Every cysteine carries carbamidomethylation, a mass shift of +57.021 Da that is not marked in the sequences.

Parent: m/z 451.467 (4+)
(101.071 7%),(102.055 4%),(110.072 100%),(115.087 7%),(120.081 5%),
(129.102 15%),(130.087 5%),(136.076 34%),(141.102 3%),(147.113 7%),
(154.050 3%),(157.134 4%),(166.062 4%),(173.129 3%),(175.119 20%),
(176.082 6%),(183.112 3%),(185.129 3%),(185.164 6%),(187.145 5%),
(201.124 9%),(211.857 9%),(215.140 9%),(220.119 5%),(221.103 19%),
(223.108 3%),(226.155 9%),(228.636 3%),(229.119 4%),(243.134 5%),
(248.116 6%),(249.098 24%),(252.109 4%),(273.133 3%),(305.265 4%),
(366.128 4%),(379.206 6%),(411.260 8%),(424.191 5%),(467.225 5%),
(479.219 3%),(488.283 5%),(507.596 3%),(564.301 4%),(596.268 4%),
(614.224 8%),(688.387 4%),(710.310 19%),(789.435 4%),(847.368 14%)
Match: IQHYSDLVHNEYER
Conf.: fairly confident, 90%
Modifications: none | Calculated mass: 1801.8384 Da | Matched intensity: 52% | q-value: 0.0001 | Protein: Negative regulator of sigma24 activity (rseB, Q0K8M7) | Location: 81-94 | Taxon: Cupriavidus necator
Annotation:
101.071 → immonium Q
102.055 → immonium E
110.072 → immonium H
136.076 → immonium Y
175.119 → y1
201.124 → internal DL-CO
229.119 → internal DL
252.109 → internal HN
366.128 → internal YSD
379.206 → b3
424.191 → y6++
467.225 → y3
596.268 → y4
710.310 → y5
847.368 → y6

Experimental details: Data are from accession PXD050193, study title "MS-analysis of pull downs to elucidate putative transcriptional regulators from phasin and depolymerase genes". This sample is of Cupriavidus necator H16 origin. Biotinylated promoter DNA on streptavidin magnetic beads pulled down proteins from French-press lysates. Eluates were separated by SDS-PAGE, then in-gel reduced, alkylated and trypsin-digested, and desalted on C18 StageTips. Analysis used a 50 cm C18 nanoLC column on a Q Exactive HF, DDA top10 HCD. Proteins were digested with trypsin. Measured on Q Exactive HF. The peak lists were processed by MaxQuant, which moves fragments of known charge to their 1+ m/z.